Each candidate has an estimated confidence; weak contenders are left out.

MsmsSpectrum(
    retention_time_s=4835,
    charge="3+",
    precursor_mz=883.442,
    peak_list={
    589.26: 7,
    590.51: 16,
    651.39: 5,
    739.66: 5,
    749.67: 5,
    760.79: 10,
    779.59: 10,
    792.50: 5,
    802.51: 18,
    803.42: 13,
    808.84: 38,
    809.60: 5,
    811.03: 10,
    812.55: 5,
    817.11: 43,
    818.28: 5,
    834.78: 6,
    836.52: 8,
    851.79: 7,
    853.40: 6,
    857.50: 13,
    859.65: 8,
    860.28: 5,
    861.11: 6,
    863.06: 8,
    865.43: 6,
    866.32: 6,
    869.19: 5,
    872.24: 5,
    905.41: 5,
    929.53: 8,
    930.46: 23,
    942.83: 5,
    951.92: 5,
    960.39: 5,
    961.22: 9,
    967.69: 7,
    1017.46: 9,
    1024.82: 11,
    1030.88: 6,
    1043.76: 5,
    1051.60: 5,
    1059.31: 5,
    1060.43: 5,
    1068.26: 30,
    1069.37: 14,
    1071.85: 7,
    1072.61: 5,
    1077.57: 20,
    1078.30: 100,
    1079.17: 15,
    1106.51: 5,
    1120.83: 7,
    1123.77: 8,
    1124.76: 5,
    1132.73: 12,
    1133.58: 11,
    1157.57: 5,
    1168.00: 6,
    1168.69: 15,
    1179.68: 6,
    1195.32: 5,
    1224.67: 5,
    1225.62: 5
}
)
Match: AELAESKC[Carbamidomethyl]SELEEELKNVTNNLK
Assignment confidence: confident, 99%
Modified residues: carbamidomethylation on C8 | Chemical formula: C110H186N30O43S | Monoisotopic mass: 2647.3011 Da | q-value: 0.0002 | From protein: Tropomyosin alpha-3 chain (Tpm3, P21107) | Position in protein: 184-206
What each peak is: y21 3+ = 817.11, y18 2+ = 1068.26, y8 = 930.46, a10 = 1077.57, y7 = 802.51, y19 2+ = 1132.73, y17 2+ = 1024.82, y5 = 589.26, y11 2+ = 651.39, y9 = 1043.76, y21 2+ = 1224.67

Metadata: Sample origin: Mus musculus. The proteins were cleaved with trypsin. Instrument = LTQ Orbitrap Elite; fragmentation = CID. MS2 resolution: low (0.5 m/z tolerance).